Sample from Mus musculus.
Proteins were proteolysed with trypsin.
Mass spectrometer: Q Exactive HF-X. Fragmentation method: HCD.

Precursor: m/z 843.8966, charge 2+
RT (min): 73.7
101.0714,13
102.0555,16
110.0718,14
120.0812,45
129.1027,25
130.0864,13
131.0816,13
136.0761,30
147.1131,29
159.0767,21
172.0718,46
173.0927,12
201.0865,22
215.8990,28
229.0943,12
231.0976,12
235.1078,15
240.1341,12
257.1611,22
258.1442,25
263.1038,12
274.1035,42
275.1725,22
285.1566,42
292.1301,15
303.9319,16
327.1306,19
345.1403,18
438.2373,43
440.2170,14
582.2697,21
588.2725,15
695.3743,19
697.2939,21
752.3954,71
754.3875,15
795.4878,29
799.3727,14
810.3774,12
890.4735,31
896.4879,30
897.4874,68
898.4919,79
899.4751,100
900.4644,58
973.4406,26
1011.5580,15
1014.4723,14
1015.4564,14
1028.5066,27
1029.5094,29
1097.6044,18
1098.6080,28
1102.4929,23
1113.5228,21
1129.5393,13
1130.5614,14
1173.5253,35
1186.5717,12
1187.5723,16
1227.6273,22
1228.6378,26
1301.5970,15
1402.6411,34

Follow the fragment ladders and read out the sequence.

The uncharged mass of the precursor at m/z 843.8966 (2+) is 1685.779 Da.

Series: y; read from: C-terminus; start: water plus a proton (19.018):
y1 147.1131: +128.0953 = K
y2 275.1725: +128.0594 = Q
y4 582.2697: +307.0972 = possibly C(+57.02) + F
y5 697.2939: +115.0242 = D
y6 810.3774: +113.0835 = L/I
y7 973.4406: +163.0632 = Y
y8 1102.4929: +129.0523 = E
y9 1173.5253: +71.0324 = A
y10 1301.5970: +128.0717 = Q
y11 1402.6411: +101.0441 = T
The gap from the last y ion to the whole peptide (MH+) is 284.14, which corresponds to possibly F + H, or Q + R

b ladder from the N-terminus, baseline proton = 1.007:
b2 172.0718: +171.0645 = possibly G + N
b3 285.1566: +113.0848 = L/I

The steps fix <gap 171.0645>LTQAEYLD<gap 307.0972>QK, where a mass stands for residues that they leave open. Read L as L or I.

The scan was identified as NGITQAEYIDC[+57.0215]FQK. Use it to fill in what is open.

- NG: calculated 171.064, observed 171.0645
- C[+57.0215]F: calculated 307.099, observed 307.0972
The whole peptide comes to 1685.772 Da, against 1685.779 measured.

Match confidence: 0.99
What each peak is: 101.0714 = immonium Q, 102.0555 = immonium E, 120.0812 = immonium F, 129.1027 = y1-H2O, 130.0864 = y1-NH3, 136.0761 = immonium Y, 147.1131 = y1, 172.0718 = b2, 257.1611 = a3, 258.1442 = y2-NH3, 275.1725 = y2, 285.1566 = b3, 582.2697 = y4, 697.2939 = y5, 810.3774 = y6, 973.4406 = y7, 1102.4929 = y8, 1173.5253 = y9, 1301.5970 = y10, 1402.6411 = y11